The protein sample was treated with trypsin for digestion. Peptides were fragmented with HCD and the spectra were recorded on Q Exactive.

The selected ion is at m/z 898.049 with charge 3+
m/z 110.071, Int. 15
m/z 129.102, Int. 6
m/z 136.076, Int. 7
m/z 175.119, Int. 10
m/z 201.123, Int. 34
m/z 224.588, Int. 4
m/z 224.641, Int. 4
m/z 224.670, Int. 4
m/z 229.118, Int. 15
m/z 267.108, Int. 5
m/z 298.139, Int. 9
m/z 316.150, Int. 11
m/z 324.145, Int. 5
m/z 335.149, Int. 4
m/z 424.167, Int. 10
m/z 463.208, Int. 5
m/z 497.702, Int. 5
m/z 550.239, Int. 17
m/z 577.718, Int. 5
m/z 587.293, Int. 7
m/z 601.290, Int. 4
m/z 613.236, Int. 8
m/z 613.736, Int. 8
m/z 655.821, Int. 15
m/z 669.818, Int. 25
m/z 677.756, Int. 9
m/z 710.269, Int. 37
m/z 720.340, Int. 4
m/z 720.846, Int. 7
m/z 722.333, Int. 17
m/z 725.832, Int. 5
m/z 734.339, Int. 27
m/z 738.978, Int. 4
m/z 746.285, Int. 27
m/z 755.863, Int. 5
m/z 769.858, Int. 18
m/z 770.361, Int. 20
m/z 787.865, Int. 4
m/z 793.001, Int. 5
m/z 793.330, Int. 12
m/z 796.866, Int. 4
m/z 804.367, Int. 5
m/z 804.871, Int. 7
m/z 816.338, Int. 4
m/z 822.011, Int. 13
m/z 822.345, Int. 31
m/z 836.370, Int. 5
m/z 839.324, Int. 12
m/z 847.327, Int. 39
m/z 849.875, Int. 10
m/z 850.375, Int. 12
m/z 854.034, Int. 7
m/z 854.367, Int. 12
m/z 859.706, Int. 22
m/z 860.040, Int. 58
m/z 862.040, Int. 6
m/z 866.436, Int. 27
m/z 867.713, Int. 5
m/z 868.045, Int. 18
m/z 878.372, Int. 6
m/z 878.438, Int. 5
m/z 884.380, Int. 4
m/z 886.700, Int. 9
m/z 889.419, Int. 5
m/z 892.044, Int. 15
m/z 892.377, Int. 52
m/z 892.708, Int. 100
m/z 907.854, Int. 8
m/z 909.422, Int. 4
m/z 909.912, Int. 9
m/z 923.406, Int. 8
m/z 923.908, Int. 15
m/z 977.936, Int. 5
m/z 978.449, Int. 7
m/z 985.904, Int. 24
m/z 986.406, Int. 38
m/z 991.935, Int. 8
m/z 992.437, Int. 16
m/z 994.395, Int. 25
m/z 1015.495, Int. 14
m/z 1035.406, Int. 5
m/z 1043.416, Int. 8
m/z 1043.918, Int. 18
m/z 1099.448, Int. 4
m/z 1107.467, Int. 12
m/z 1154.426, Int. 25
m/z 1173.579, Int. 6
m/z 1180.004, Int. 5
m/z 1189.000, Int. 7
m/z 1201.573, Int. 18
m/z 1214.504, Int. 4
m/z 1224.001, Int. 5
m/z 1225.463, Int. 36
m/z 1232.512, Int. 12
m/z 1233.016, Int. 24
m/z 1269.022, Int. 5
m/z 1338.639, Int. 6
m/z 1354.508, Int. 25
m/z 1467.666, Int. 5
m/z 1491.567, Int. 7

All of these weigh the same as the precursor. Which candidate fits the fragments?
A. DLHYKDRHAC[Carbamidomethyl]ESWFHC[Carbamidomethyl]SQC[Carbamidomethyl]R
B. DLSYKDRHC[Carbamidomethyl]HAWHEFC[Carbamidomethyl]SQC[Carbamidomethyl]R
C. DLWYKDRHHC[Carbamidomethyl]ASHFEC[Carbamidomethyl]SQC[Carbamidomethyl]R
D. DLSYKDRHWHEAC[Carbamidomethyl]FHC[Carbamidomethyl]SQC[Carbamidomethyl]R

DLSYKDRHWHEAC[Carbamidomethyl]FHC[Carbamidomethyl]SQC[Carbamidomethyl]R (D). Compare the matched b and y ions: 14 for A, 18 for B, 9 for C and 39 for D.

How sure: high
Peak labels:
110.071  imm H
136.076  imm Y
175.119  y(1)
201.123  a(2)
229.118  b(2)
267.108  y(4)-NH3(2+)
298.139  b(3)-H2O
316.150  b(3)
324.145  internal HW
335.149  y(2)
424.167  y(6)(2+)
463.208  y(3)
497.702  y(7)(2+)
550.239  y(4)
577.718  y(8)(2+)
601.290  b(9)(2+)
613.236  y(9)(2+)
613.736  y(9)(2+) iso1
669.818  b(10)(2+)
677.756  y(10)(2+)
710.269  y(5)
722.333  b(6)
725.832  b(11)-NH3(2+)
734.339  b(11)(2+)
746.285  y(11)(2+)
769.858  b(12)(2+)
770.361  b(12)(2+) iso1
793.001  y(17)(3+)
793.330  y(17)(3+) iso1
822.011  y(18)(3+)
822.345  y(18)(3+) iso1
839.324  y(12)(2+)
847.327  y(6)
849.875  b(13)(2+)
850.375  b(13)(2+) iso1
859.706  y(19)(3+)
860.040  y(19)(3+) iso1
878.438  b(7)
892.044  p-H2O(3+)
892.377  p-NH3(3+)
892.708  p-NH3(3+) iso1
907.854  y(13)(2+)
923.406  b(14)(2+)
923.908  b(14)(2+) iso1
985.904  y(14)(2+)
986.406  y(14)(2+) iso1
991.935  b(15)(2+)
992.437  b(15)(2+) iso1
994.395  y(7)
1015.495  b(8)
1043.416  y(15)(2+)
1043.918  y(15)(2+) iso1
1107.467  y(16)(2+)
1154.426  y(8)
1173.579  a(9)
1189.000  y(17)(2+)
1201.573  b(9)
1224.001  y(18)-NH3(2+)
1225.463  y(9)
1232.512  y(18)(2+)
1233.016  y(18)(2+) iso1
1338.639  b(10)
1354.508  y(10)
1467.666  b(11)
1491.567  y(11)